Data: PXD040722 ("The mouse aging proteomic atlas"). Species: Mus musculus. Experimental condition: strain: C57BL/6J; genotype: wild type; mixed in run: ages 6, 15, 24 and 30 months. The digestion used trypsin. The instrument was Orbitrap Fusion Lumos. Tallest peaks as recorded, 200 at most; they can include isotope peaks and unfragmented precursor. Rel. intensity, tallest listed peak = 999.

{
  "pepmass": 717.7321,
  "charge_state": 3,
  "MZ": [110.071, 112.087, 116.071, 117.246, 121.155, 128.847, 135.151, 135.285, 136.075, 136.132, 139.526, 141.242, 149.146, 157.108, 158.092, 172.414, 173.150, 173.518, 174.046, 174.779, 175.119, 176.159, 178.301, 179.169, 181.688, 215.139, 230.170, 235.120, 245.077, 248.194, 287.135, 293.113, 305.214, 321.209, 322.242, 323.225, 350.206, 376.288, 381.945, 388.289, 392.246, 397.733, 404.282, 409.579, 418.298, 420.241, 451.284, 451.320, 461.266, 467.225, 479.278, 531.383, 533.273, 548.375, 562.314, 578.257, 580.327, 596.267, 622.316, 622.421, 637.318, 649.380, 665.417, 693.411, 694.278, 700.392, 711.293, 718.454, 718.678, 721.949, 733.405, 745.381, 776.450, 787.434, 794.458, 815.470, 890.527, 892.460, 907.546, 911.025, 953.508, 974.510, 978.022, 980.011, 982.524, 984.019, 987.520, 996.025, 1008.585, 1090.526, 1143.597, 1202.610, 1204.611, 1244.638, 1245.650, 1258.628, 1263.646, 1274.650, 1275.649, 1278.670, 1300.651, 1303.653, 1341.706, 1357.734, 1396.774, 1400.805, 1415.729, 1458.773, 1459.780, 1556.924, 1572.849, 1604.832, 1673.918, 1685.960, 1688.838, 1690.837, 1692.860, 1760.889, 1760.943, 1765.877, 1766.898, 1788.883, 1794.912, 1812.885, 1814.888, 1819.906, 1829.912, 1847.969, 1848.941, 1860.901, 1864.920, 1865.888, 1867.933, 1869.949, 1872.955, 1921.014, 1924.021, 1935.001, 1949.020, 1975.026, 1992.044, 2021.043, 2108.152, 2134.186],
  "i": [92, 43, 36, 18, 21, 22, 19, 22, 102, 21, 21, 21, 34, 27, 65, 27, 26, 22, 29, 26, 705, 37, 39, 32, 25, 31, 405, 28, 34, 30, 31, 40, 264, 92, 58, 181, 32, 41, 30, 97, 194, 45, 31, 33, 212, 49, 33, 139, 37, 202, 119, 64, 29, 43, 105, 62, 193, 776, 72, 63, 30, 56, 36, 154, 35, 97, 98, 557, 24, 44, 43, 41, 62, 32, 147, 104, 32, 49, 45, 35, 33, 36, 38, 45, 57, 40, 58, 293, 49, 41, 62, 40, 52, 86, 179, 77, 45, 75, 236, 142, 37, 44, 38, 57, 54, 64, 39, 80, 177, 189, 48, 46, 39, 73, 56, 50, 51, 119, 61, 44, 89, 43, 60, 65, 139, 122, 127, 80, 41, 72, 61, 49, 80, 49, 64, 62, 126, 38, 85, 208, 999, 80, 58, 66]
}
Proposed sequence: [TMTpro]-SSTLTLTK[TMTpro]DEYER - 99%
PTMs: a TMTpro tag on the N-terminus and a TMTpro tag on K8 | Elemental formula: C81[13C]14H157N19[15N]4O32 | Theoretical neutral mass: 2150.1716 Da | Error: +1.3 ppm | Bonds covered: 11 of 12 | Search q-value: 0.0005 | Precursor neutral mass: 2150.174 Da | Peptide ends: one end was not made by the enzyme
What each peak is: y4 = 596.27 | y1 = 175.12 | whole tag = 305.21 | y3 = 467.23 | b1 = 392.25 | b3 = 580.33 | b4 = 693.41 | b5 = 794.46 | b2 = 479.28 | b3-H2O = 562.31 | Y immonium = 136.08 | y5 = 711.29 | y7 = 1244.64 | y9 = 1458.77 | y1-NH3 = 158.09 | y4-H2O = 578.26 | y6 = 1143.60 | b5-H2O = 776.45 | y8 = 1357.73 | TK[TMTpro]D internal = 649.38 | b7 = 1008.59 | b6 = 907.55 | R-NH3 immonium = 112.09 | b2-H2O = 461.27 | a4 = 665.42 | a2 = 451.28 | y2-NH3 = 287.14 | y1-H2O = 157.11 | tag reporter = 135.15